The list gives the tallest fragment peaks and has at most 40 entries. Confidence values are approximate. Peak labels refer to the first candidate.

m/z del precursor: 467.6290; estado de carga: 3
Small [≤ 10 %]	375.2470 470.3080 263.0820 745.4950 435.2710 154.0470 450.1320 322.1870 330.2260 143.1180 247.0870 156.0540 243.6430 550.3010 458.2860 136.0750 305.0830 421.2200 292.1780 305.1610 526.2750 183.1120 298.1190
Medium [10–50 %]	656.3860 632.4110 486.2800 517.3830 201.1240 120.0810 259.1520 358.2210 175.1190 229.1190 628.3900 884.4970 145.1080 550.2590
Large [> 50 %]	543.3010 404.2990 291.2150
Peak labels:
* 291.22 = y1 +K[iTRAQ4plex]
* 404.30 = y2 +L
* 517.38 = y3 +I
* 632.41 = y4 +D
* 745.50 = y5 +I
* 259.15 = b1 +[iTRAQ4plex]-N
* 358.22 = b2 +V
* 486.28 = b3 +Q
* 543.30 = b4 +G
* 656.39 = b5 +I
* 884.50 = b7 +ID
* 526.28 = b4-NH3
* 330.23 = a2
* 458.29 = a3
* 628.39 = a5
* 201.12 = int. ID-CO
* 229.12 = int. ID
* 145.11 = intact tag
What it could be: {"[iTRAQ4plex]-NVQGIIDILK[iTRAQ4plex]": "99%"}
Elemental formula: C58[13C]6H113N15[15N]2O17; Precursor mass error: +0.7 ppm; Matched intensity: 75%; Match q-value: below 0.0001; Organism: Mus musculus; Observed mass: 1399.865 Da; Stretches of unproven order: none

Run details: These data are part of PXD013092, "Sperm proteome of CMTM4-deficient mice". Source species: Mus musculus. Pooled sperm proteins reduced with DTT, alkylated with iodoacetamide, trypsin digested overnight, iTRAQ labelled; analysed on a Q Exactive. Recorded for this sample: material: sperm; itraq mix: Cmtm4 knockout and wild type. The protein sample was treated with trypsin for digestion. Spectra from Q Exactive.